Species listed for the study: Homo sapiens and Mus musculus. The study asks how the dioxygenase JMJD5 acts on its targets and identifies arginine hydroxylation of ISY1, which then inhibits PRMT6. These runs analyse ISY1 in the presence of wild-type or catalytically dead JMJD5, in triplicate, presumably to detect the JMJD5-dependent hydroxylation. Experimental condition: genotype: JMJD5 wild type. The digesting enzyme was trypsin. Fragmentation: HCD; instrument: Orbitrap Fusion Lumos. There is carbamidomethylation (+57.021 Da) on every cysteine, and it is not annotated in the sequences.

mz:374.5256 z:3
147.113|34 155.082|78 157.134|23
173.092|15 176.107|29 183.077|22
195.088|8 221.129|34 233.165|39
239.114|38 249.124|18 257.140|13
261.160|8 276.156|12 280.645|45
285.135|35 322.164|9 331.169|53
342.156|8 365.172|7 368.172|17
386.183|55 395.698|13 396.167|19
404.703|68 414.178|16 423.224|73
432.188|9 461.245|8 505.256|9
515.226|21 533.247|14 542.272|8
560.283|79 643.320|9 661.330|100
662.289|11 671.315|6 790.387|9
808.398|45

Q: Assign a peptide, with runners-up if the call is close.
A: EALFTHFEK
Estimated probability: 0.99
Other candidates: none found

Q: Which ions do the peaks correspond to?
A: 147.113 y1, 173.092 a2, 183.077 b2-H2O, 221.129 int FT-CO, 233.165 int LF-CO, 239.114 int TH, 249.124 int FT, 257.140 int HF-CO, 261.160 int LF, 276.156 y2, 280.645 y4²⁺, 285.135 int HF, 322.164 y5-H2O²⁺, 331.169 y5²⁺, 368.172 int FTH-H2O, 386.183 int FTH, 395.698 y6-H2O²⁺, 396.167 int HFE-H2O, 404.703 y6²⁺, 414.178 int HFE, 423.224 y3, 515.226 int THFE, 533.247 int FTHF, 542.272 y4-H2O, 560.283 y4, 643.320 y5-H2O, 661.330 y5, 790.387 y6-H2O, 808.398 y6